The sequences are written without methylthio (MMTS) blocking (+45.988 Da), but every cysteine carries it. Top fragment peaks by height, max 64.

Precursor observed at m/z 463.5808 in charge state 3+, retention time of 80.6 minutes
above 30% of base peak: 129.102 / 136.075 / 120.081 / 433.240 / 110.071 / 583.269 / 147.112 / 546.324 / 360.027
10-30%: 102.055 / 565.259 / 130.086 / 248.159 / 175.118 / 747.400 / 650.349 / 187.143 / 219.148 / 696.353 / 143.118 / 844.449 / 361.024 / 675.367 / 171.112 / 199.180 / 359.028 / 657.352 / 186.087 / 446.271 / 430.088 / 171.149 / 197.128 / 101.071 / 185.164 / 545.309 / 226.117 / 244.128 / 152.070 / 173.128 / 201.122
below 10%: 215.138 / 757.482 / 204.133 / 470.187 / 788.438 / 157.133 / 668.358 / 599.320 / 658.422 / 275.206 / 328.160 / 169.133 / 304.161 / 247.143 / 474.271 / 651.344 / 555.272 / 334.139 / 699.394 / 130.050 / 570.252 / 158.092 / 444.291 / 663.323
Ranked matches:
1) EDDKLLELGQTK (confidence 0.99)
Theoretical neutral mass: 1387.7195 Da | Share of listed intensity explained: 36% | Backbone bonds with an ion: 6 of 11 | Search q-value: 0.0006 | Protein: Eisosome protein 1 (EIS1, Q05050) | Protein positions: 600-611 | Taxon: Saccharomyces cerevisiae | Neutral mass: 1387.721 Da | Order taken from the database: E1-L5, G9-Q10
Fragment annotation: 101.071 is Q immonium | 102.055 is a1 | 129.102 is y1-H2O | 130.086 is y1-NH3 | 147.112 is y1 | 248.159 is y2 | 433.240 is y4 | 470.187 is b4-H2O | 546.324 is y5 | 583.269 is b5-H2O | 657.352 is y6-H2O | 675.367 is y6 | 696.353 is b6-H2O | 788.438 is y7

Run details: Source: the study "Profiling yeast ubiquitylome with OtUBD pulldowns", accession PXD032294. Sampled organism(s): Saccharomyces cerevisiae. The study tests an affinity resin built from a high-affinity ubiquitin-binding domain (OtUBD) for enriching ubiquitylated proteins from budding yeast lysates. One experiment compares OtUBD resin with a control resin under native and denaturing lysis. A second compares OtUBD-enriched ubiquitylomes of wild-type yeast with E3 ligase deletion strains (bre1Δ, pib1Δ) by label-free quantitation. Recorded for this sample: material: whole cell lysate, affinity pulldown eluate; medium: YPD; time: mid-exponential phase. The proteins were cleaved with trypsin. The mass spectrometer used for acquisition was Q Exactive.